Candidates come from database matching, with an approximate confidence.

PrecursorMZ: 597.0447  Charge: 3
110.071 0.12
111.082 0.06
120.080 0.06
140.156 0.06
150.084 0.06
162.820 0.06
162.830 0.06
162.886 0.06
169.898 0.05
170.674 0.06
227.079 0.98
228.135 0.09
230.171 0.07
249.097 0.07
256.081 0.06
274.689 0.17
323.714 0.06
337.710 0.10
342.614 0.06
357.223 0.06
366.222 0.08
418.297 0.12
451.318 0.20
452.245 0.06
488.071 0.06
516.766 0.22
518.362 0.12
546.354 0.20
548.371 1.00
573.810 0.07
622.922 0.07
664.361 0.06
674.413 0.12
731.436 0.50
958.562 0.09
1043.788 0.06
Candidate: [TMTpro]-AGLQGLNIGIPK[TMTpro] (prob. 99%)
Error: +0.2 ppm
Intensity explained: 46%
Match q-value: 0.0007
Neutral mass: 1788.112 Da
Explained peaks:
y1	451.32
y2	548.37
y2²⁺	274.69
b3	546.35
b4	674.41
b5	731.44
b7	958.56
a3	518.36
int(LN)	228.14

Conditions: Proteins were cut into peptides with trypsin. The instrument was Orbitrap Exploris 480. Note that fragments of known charge are reported as if singly charged.